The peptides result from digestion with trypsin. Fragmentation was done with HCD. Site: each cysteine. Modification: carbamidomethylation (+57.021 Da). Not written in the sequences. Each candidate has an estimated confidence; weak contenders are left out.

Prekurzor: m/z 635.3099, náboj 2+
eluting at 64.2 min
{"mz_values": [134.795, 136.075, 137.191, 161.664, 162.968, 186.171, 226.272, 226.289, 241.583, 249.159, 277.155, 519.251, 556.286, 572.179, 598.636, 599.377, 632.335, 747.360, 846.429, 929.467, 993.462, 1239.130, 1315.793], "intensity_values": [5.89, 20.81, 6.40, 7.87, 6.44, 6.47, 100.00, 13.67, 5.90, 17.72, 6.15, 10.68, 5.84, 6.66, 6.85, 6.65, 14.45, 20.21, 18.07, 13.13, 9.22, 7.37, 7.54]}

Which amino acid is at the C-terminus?
Arginine (R).

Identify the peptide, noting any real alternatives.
{"LYM[Oxidation]VDLAGSER": 0.99}

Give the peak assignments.
immonium Y 136.075, a2 249.159, b2 277.155, y5 519.251, y6 632.335, y7 747.360, y8 846.429, y9-CH4SO 929.467, y9 993.462

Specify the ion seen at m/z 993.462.
That peak, m/z 993.462, is y9: the last 9 residues (MVDLAGSER), charge 1+.

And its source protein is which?
Kinesin motor domain-containing protein (CHLRE_13g588600v5, A0A2K3D0X3, Chlamydomonas reinhardtii), residues 260 to 270.

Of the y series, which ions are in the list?
y5, y6, y7, y8 and y9.